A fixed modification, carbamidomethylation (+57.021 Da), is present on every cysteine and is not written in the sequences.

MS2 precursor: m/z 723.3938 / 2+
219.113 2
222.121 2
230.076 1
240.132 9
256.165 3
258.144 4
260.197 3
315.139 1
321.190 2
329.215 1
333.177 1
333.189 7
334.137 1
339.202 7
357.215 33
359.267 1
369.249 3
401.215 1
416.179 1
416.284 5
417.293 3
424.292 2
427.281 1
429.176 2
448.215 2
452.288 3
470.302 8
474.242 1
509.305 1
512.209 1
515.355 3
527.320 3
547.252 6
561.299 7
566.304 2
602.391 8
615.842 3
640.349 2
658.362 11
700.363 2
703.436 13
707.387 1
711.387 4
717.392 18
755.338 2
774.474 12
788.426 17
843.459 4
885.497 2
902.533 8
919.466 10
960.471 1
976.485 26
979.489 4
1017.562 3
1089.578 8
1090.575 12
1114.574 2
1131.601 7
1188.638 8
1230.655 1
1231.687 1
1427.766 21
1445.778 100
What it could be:
- EKVIGMAGVLDSAR - 99%
Calculated mass: 1444.7708 Da
Explained intensity: 65%
Bond coverage: 9 of 13
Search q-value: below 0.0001
Precursor neutral mass: 1444.773 Da
Stretches of unproven order: E1-K2, G8-V9, S12-R14
Peak annotations: 240.132 (b2-H2O), 258.144 (b2), 329.215 (a3), 333.189 (y3), 339.202 (b3-H2O), 357.215 (b3), 448.215 (y4), 452.288 (b4-H2O), 470.302 (b4), 509.305 (b5-H2O), 527.320 (b5), 561.299 (y5), 640.349 (b6-H2O), 658.362 (b6), 700.363 (y7-NH3), 711.387 (b7-H2O), 717.392 (y7), 788.426 (y8), 885.497 (b9), 919.466 (y9), 976.485 (y10), 1089.578 (y11), 1188.638 (y12), 1445.778 (parent)

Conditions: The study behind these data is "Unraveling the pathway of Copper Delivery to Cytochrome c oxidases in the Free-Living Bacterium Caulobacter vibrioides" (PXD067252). The biological source of the sample is Caulobacter vibrioides NA1000. Sample details: strain: NA1000; material: whole cells. Digestion enzyme: trypsin. The measurements were made on timsTOF Pro.